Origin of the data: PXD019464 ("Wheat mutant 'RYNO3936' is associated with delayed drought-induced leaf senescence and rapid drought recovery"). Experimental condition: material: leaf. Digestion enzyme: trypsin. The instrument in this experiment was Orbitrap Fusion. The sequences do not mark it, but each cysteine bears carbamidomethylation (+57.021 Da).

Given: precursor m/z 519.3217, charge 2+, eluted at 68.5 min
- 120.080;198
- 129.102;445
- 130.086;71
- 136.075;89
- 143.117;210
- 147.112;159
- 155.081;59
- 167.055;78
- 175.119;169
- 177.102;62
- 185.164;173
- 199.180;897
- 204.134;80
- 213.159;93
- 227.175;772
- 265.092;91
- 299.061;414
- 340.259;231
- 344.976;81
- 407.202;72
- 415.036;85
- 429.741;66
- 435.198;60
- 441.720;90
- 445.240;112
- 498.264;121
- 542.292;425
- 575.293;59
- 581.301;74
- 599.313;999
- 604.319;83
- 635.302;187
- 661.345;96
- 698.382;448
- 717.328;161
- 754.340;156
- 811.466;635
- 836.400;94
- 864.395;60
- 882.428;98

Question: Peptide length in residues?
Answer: It contains 11 residues.

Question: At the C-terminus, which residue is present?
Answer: Lysine, K.

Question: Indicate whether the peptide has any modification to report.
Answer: No modifications to list.

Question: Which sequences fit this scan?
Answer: IILVGPPGSGK - secure, 99%

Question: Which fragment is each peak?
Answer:
147.112,y1
204.134,y2
445.240,y5
542.292,y6
599.313,y7
698.382,y8
811.466,y9
227.175,b2
340.259,b3
129.102,y1-H2O
130.086,y1-NH3
581.301,y7-H2O
199.180,a2
155.081,int GP
185.164,int LV-CO
213.159,int LV

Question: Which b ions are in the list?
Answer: b2 and b3.

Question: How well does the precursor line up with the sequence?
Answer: The calculated m/z comes out at 519.3213, for an error of +0.7 ppm.